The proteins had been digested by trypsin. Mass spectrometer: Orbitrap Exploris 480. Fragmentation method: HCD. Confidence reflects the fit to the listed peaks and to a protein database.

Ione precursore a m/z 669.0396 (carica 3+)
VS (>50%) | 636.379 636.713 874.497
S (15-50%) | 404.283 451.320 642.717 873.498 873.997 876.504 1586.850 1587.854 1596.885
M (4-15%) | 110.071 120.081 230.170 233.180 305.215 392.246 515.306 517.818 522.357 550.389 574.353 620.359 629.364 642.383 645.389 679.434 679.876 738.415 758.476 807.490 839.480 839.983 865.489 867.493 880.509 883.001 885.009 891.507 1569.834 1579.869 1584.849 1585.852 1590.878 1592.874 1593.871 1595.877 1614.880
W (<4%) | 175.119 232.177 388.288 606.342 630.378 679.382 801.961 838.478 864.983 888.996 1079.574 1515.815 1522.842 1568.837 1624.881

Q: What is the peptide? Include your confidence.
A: (+304.21)-SLS(+79.97)AIDRAGAEVK(+304.21) (good, 95%)

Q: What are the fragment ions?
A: 636.713 = p-H3PO4 3+ isotope, 636.379 = p-H3PO4 3+, 873.498 = b6-H3PO4, 451.320 = y1, 517.818 = y7 2+, 305.215 = intact tag, 550.389 = y2, 392.246 = b1, 645.389 = b4-H3PO4, 574.353 = b3-H3PO4, 807.490 = y5, 758.476 = b5-H3PO4, 679.434 = y3, 515.306 = b7-H3PO4 2+

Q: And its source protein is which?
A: Apoptosis-inducing factor 1, mitochondrial (AIFM1, O95831), residues 266 to 278.